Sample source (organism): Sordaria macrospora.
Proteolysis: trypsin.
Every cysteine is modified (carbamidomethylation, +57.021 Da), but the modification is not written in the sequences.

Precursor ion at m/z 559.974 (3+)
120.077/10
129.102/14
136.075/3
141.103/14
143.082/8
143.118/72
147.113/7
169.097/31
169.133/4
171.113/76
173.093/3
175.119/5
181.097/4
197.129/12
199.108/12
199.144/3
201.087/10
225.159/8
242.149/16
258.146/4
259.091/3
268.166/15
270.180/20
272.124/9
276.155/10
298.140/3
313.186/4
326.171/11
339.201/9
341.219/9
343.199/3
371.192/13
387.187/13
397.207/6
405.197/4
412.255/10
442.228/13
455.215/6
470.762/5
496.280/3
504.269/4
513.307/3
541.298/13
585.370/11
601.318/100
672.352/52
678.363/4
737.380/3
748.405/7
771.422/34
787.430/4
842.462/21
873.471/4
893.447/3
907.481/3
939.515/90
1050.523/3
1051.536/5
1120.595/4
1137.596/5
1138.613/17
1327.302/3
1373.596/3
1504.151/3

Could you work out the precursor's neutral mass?
In daltons, 1676.900, from (m/z − 1.00728) × 3.

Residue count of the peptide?
Its length is 17 residues.

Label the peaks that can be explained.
[(147.113, "y1 +K"), (276.155, "y2 +E"), (405.197, "y3 +E"), (504.269, "y4 +V"), (601.318, "y5 +P"), (672.352, "y6 +A"), (771.422, "y7 +V"), (842.462, "y8 +A"), (939.515, "y9 +P"), (171.113, "b2 +AV"), (270.180, "b3 +V"), (341.219, "b4 +A"), (412.255, "b5 +A"), (541.298, "b6 +E"), (907.481, "b10"), (129.102, "y1-H2O"), (258.146, "y2-H2O"), (387.187, "y3-H2O"), (1120.595, "y11-NH3"), (143.118, "a2"), (141.103, "int PA-CO"), (143.082, "int AA"), (169.097, "int PA"), (169.133, "int PV-CO"), (173.093, "int AE-CO"), (181.097, "int PT-H2O"), (197.129, "int PV"), (199.108, "int PT"), (199.144, "int VV"), (201.087, "int AE"), (242.149, "int VAA"), (259.091, "int EE"), (268.166, "int PAV"), (272.124, "int AAE"), (298.140, "int AEP"), (326.171, "int PVE"), (339.201, "int PAVA"), (371.192, "int VAAE"), (397.207, "int APVE"), (455.215, "int PVEE")]

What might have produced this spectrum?
AVVAAEPTPAVAPVEEK
Est. probability: 99%

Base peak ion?
m/z 601.318 is y5: the last 5 residues (PVEEK), charge 1+.